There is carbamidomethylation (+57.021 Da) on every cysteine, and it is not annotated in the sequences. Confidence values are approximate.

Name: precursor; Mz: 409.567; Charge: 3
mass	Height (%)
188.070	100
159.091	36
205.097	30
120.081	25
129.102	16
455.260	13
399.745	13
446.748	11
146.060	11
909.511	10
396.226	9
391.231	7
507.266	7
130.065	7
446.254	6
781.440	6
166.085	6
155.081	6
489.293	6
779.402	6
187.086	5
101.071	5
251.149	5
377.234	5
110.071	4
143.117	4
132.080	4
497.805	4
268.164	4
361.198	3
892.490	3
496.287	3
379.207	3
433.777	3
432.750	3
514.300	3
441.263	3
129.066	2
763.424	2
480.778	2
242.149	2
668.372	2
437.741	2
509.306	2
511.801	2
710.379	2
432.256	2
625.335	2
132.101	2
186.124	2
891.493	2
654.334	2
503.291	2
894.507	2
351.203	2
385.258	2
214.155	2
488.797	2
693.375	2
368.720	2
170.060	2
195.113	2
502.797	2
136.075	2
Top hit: KAGKEPGLQIW 0.99
Molecular formula: C57H91N15O15 | Explained intensity: 41% | Cleavages seen: 6 of 10 | Precursor neutral mass: 1225.679 Da | Residues whose order the peaks leave open: K1-K4, P6-G7
Fragment annotation: imm Q (101.071); b3-H2O 2+ (120.081); imm W (159.091); y1-H2O (187.086); y1 (205.097); int(PGL) (268.164); b4 (385.258); b8 2+ (391.231); int(PGLQ) (396.226); b9-H2O 2+ (446.254); b9-NH3 2+ (446.748); b9 2+ (455.260); b5-H2O (496.287); b10-H2O 2+ (502.797); b10-NH3 2+ (503.291); int(PGLQI) (509.306); b10 2+ (511.801); b5 (514.300); b7 (668.372); b9-H2O (891.493); b9-NH3 (892.490); b9 (909.511)

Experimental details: The sample analysed here came from Homo sapiens. Recorded for this sample: material: prefrontal cortex, sarkosyl-insoluble filament extract; clinical group: FTLD-TDP type C; extract: sarkosyl-insoluble, chymotrypsin digest; fraction: 4. Enzyme used for proteolysis: chymotrypsin. MS/MS on Q Exactive Plus, fragmentation by HCD.